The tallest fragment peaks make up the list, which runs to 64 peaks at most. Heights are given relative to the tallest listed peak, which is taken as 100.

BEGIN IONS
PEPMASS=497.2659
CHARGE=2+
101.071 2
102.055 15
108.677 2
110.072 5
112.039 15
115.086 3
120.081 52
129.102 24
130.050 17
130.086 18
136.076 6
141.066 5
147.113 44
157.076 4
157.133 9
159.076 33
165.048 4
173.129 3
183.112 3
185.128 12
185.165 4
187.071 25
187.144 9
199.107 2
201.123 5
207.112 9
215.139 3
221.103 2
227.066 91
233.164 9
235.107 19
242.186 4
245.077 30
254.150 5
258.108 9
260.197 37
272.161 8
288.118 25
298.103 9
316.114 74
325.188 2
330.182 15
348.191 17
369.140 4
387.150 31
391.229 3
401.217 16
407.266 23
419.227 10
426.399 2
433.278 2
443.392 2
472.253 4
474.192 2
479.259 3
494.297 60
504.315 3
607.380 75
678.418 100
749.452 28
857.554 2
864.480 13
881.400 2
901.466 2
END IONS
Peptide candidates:
1) (ac)-SDAAISFLK (prob. 0.99)
Modifications: acetylation on the N-terminus
Calculated mass: 992.5179 Da
Mass error: -0.6 ppm
Intensity explained: 89%
Protein match: ADP/ATP translocase (slc25a4, Q6NX10)
Protein positions: 2-10
Organism: Danio rerio
Residues whose order the peaks leave open: none
Matched peaks: y1 = 147.113 | y2 = 260.197 | y3 = 407.266 | y4 = 494.297 | y5 = 607.380 | y6 = 678.418 | y7 = 749.452 | y8 = 864.480 | b1 = 130.050 | b2 = 245.077 | b3 = 316.114 | b4 = 387.150 | y1-H2O = 129.102 | y1-NH3 = 130.086 | y2-H2O = 242.186 | b2-H2O = 227.066 | b3-H2O = 298.103 | b4-H2O = 369.140 | a1 = 102.055 | a3 = 288.118 | int AI-CO = 157.133 | int DA-CO = 159.076 | int IS-CO = 173.129 | int IS-H2O = 183.112 | int AI = 185.128 | int DA = 187.071 | int IS = 201.123 | int SF-CO = 207.112 | int SF = 235.107 | int AIS-H2O = 254.150 | int DAA = 258.108 | int AIS = 272.161 | int ISF-H2O = 330.182 | int ISF = 348.191 | int AISF = 419.227 | imm(F) = 120.081

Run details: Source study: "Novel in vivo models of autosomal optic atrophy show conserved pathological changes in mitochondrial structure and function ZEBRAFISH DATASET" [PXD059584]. Source species: Danio rerio. Experimental condition: material: larval heads. Proteolytic enzyme: trypsin. For these measurements the instrument was Q Exactive. Charge deconvolution was applied to those fragments whose charge was readable.